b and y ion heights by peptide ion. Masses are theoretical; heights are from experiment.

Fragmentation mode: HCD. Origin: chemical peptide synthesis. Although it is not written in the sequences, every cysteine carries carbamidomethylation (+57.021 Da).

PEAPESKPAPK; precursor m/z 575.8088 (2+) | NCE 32
147.113 2 y1
227.103 88 b2
244.166 24 y2
298.140 65 b3
315.203 2 y3
412.255 29 y4
427.243 28 y8²⁺
462.761 33 y9²⁺
502.756 2 b10²⁺
524.235 3 b5
527.282 5 y10²⁺
540.350 3 y5
611.267 1 b6
627.382 12 y6
739.362 3 b7
756.425 8 y7
853.478 100 y8
907.452 8 b9
924.515 56 y9
1053.557 18 y10

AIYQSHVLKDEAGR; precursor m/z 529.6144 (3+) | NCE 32
175.119 2 y1
185.128 13 b2
232.140 2 y2
303.178 5 y3
338.175 2 y6²⁺
348.192 2 b3
394.717 1 y7²⁺
432.220 8 y4
444.251 1 y8²⁺
512.780 9 y9²⁺
547.247 10 y5
556.296 26 y10²⁺
563.282 6 b5
620.326 18 y11²⁺
675.342 9 y6
700.341 2 b6
701.857 100 y12²⁺
758.399 4 y13²⁺
788.426 15 y7
887.495 8 y8
1024.553 2 y9
1111.585 5 y10

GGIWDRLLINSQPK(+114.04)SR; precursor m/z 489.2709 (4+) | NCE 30
115.050 3 b2
175.119 3 y1
201.119 3 y4³⁺
228.134 7 b3
262.151 6 y2
301.174 28 y4²⁺
386.219 2 y9³⁺
399.716 3 b7²⁺
414.214 2 b4
456.259 4 b8²⁺
465.741 1 y7²⁺
504.289 4 y3
512.801 2 b9²⁺
522.283 1 y8²⁺
564.978 4 b14³⁺
576.316 2 y13³⁺
601.342 100 y4
613.338 2 b11²⁺
729.400 4 y5
798.426 9 b7
816.432 7 y6
911.510 11 b8
930.475 3 y7
1024.594 3 b9

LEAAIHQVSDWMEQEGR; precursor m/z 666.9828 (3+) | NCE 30
175.119 7 y1
232.140 24 y2
243.134 71 b2
314.171 16 b3
361.183 20 y3
375.166 7 y6²⁺
382.208 3 b7²⁺
385.208 8 b4
468.206 2 y7²⁺
489.242 48 y4
532.772 8 b10²⁺
618.284 100 y5
625.812 8 b11²⁺
635.351 13 b6
749.325 75 y6
751.328 60 y12²⁺
763.410 12 b7
807.870 7 y13²⁺
843.389 12 y14²⁺
862.478 16 b8
878.907 86 y15²⁺
935.404 39 y7
943.429 30 y16²⁺
949.510 3 b9
1050.431 16 y8
1064.537 51 b10
1137.463 48 y9
1236.531 29 y10
1250.616 16 b11
1364.590 25 y11
1501.649 4 y12

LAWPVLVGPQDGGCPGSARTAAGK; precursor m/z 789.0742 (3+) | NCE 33
147.113 9 y1
185.128 13 b2
204.134 13 y2
275.171 10 y3
346.208 4 y4
371.208 12 b3
447.256 4 y5
458.254 20 y10²⁺
468.261 8 b4
538.269 5 y11²⁺
567.329 5 b5
603.357 7 y6
652.804 5 y14²⁺
674.394 7 y7
680.413 3 b6
716.833 3 y15²⁺
761.426 5 y8
765.360 51 y16²⁺
793.871 100 y17²⁺
818.448 12 y9
843.405 38 y18²⁺
899.947 29 y19²⁺
915.501 89 y10
949.481 10 y20²⁺
998.007 36 y21²⁺
1075.531 11 y11
1091.047 3 y22²⁺
1132.553 11 y12
1189.574 46 y13
1304.601 22 y14
1432.660 4 y15
1529.713 14 y16
1586.734 29 y17
1685.802 6 y18
1798.886 2 y19

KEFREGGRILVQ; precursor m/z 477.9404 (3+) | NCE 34
147.076 35 y1
246.145 5 y2
480.754 5 b8²⁺
514.304 2 y9²⁺
537.296 3 b9²⁺
587.838 47 y10²⁺
593.838 19 b10²⁺
643.372 24 b11²⁺
652.359 100 y11²⁺
742.457 2 y7
871.500 2 y8